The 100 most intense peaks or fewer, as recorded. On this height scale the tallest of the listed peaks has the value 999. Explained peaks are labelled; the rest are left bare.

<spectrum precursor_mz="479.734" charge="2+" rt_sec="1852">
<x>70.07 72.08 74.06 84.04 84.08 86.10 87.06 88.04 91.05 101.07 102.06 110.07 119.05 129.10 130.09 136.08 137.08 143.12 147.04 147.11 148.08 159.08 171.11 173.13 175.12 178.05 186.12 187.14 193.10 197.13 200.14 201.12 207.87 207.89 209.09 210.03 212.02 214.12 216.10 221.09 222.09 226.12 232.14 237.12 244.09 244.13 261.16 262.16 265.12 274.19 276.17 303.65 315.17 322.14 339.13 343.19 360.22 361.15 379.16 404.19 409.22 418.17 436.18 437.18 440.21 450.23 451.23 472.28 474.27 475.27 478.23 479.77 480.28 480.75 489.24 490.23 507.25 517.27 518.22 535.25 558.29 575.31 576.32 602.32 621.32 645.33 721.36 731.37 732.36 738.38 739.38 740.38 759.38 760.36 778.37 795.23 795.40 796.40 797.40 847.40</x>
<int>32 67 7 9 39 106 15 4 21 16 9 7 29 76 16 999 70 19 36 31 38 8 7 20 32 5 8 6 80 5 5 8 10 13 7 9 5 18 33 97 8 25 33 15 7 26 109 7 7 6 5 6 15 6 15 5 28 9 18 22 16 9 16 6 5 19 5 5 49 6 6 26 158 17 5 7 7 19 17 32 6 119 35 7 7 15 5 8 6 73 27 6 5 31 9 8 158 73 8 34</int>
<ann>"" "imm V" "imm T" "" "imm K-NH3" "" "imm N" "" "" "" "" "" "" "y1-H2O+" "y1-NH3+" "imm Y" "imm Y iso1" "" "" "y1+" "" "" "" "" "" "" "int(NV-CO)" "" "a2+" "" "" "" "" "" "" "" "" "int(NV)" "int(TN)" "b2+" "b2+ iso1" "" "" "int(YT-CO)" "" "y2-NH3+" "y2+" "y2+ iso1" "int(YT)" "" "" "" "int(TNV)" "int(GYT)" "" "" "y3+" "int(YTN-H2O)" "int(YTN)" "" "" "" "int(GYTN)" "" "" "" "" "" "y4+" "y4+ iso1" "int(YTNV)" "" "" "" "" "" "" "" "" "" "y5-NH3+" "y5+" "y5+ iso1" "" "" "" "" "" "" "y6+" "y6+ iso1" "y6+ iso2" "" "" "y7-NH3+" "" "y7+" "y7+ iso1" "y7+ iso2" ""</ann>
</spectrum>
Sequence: YGYTNVNK (secure)
PTMs: none; Share of listed intensity explained: 69%; Backbone bonds with an ion: 7 of 7; From protein: Ykud domain-containing protein (RAM_02320, A0A9R0NQX6); Position in protein: 302-309; Order taken from the database: none

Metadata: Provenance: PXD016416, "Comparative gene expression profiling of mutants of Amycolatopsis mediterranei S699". Sample source (organism): Amycolatopsis mediterranei S699. Cells lysed in SDS/DTT buffer with heat-freeze cycles and bead beating, acetone/TCA precipitation, trypsin digestion (in-solution or in-gel), nanoLC C18 reversed-phase with data-dependent MS/MS on an Orbitrap. The sample: material: cells. Enzyme: trypsin. The experiment used Q Exactive as its mass spectrometer.